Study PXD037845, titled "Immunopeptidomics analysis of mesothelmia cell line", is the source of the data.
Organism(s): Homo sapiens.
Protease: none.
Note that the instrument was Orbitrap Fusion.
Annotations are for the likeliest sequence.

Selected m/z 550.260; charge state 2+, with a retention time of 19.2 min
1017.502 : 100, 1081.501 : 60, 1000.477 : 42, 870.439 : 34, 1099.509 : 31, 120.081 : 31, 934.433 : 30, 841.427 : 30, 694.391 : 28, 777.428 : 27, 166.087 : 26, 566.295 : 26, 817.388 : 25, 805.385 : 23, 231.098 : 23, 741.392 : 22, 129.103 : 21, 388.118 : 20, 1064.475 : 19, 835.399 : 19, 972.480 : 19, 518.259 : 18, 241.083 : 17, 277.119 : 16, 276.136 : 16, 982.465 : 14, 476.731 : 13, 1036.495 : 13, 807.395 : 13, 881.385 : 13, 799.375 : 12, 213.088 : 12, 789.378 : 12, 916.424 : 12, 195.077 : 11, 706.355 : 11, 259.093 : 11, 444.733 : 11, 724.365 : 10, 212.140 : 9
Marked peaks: 166.087 y1 | 566.295 y5 | 694.391 y6 | 841.427 y7 | 259.093 b2 | 934.433 b8 | 276.136 y2-H2O | 277.119 y2-NH3 | 777.428 y7-CH4SO | 476.731 y8-H2O²⁺ | 241.083 b2-H2O | 388.118 b3-H2O | 870.439 b8-CH4SO | 916.424 b8-H2O | 231.098 a2 | 518.259 p-CH4SO²⁺ | 1099.509 p | 120.081 imm F
Best hit: EEM[Oxidation]KKGSQF [99%]
Modifications: oxidation on M3
Formula: C46H74N12O17S
Matched intensity: 45%
Bonds covered: 4 of 8
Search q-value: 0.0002
Organism: Homo sapiens
Observed mass: 1098.505 Da